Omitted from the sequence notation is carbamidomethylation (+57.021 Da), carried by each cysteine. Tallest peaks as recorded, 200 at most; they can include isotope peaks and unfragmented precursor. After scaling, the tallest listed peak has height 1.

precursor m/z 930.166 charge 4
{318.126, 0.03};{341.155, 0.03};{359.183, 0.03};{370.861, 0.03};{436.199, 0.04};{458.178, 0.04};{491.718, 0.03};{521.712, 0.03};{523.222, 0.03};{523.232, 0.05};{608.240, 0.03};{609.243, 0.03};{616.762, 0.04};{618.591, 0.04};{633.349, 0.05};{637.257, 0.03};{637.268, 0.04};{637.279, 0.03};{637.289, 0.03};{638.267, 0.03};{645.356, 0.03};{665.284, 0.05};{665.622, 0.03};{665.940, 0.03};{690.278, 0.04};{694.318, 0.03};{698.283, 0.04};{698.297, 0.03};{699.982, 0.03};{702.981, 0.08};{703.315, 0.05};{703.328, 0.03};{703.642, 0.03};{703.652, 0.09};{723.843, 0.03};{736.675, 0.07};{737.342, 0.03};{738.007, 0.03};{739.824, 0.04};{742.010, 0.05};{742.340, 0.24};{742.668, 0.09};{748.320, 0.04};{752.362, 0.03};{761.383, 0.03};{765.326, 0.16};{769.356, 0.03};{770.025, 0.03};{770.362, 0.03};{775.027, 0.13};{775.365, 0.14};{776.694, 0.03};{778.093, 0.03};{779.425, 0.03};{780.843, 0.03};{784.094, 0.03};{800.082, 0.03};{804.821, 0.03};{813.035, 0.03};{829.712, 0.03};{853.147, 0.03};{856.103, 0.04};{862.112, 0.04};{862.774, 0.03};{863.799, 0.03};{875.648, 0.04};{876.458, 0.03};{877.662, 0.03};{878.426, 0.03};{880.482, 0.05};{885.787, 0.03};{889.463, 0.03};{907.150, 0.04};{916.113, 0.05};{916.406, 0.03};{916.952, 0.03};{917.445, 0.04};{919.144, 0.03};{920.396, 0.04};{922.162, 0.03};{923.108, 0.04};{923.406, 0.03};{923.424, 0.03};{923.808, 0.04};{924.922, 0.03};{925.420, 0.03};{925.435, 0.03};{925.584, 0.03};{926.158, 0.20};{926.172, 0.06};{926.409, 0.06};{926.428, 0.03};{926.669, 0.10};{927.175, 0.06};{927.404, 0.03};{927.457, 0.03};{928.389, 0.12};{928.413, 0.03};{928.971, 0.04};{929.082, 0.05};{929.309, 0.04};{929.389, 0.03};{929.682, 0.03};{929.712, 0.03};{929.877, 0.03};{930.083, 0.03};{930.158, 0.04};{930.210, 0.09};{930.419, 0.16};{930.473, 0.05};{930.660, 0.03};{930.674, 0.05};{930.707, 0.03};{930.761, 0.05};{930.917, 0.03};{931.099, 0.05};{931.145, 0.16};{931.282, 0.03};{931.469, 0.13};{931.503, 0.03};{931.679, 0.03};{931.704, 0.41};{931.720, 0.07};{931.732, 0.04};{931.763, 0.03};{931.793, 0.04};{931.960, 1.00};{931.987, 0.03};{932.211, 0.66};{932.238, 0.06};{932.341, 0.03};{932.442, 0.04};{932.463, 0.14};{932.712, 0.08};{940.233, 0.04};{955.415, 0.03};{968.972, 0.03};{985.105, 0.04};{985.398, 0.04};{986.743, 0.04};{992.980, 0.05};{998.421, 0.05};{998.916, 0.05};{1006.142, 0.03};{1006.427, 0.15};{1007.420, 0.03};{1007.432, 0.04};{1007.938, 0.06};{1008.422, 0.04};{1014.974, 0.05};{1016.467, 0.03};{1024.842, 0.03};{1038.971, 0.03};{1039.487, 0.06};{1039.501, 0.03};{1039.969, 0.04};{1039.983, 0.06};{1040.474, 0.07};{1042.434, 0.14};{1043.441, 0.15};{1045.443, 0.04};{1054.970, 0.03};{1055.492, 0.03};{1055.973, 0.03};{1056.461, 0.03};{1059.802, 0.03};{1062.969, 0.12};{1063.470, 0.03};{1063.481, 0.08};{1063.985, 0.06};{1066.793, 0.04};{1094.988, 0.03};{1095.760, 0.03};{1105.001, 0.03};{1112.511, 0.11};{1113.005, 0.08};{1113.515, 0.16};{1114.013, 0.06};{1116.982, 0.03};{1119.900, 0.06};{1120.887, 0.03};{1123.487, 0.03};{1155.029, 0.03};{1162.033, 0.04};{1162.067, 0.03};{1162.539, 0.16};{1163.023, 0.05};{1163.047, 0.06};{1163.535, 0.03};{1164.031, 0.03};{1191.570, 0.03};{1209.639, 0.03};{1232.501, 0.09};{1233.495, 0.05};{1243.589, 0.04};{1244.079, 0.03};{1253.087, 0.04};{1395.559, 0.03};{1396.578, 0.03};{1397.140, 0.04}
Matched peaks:
* 436.199 = y3 +TCR
* 523.232 = y4 +S
* 637.268 = y5 +N
* 765.326 = y6 +Q
* 928.389 = y7 +Y
* 1042.434 = y8 +N
* 521.712 = y8++
* 1232.501 = y9 +W(kyn)
* 616.762 = y9++
* 1395.559 = y10 +Y
* 698.283 = y10++
* 458.178 = b3 +M(ox)YF
* 618.591 = b17+++
* 1006.427 = b19++ +AS
* 1062.969 = b20++ +I
* 1112.511 = b21++ +V
* 742.010 = b21+++
* 1162.033 = b22++ +V
* 775.027 = b22+++
* 1243.589 = b23++ +Y
* 985.105 = b26+++ +W(kyn)NY
* 318.126 = y2-NH3
* 608.240 = y9-NH3++
* 930.158 = precursor++++
* 638.267 = y5 13C
* 775.365 = b22+++ 13C
* 1043.441 = y8 13C
* 1063.470 = b20++ 13C
* 1113.005 = b21++ 13C
* 1113.515 = b21++ 13C2
* 1114.013 = b21++ 13C3
* 1233.495 = y9 13C
Rank 1: M(ox)YFLTAHHCGMGTASTAASIVVYW(kyn)NYQNSTCR
Match probability: 0.30
Not ruled out: MYFLTAHHCGM(ox)GTASTAASIVVYW(kyn)NYQNSTCR (0.10)
The peaks do not settle the modification site.
Neutral mass: 3716.635 Da

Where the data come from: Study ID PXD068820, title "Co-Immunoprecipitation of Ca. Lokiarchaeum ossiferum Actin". Sample: Candidatus Lokiarchaeum ossiferum. The study asks which proteins interact with the archaeal actin homologue (Lokiactin) in the Asgard archaeon Candidatus Lokiarchaeum ossiferum, as part of work on actin-dependent protrusion dynamics and crawling motility. Formaldehyde-crosslinked enrichment cultures were lysed, and Lokiactin complexes were immunoprecipitated with an anti-Lokiactin antibody, with IgG beads as the negative control, in replicate pull-downs. The sample: material: formaldehyde-crosslinked cell lysate; treatment: anti-Lokiactin antibody pull-down; extract: immunoprecipitation, on-bead digest. The enzyme used for digestion was trypsin. The spectra were recorded on timsTOF HT.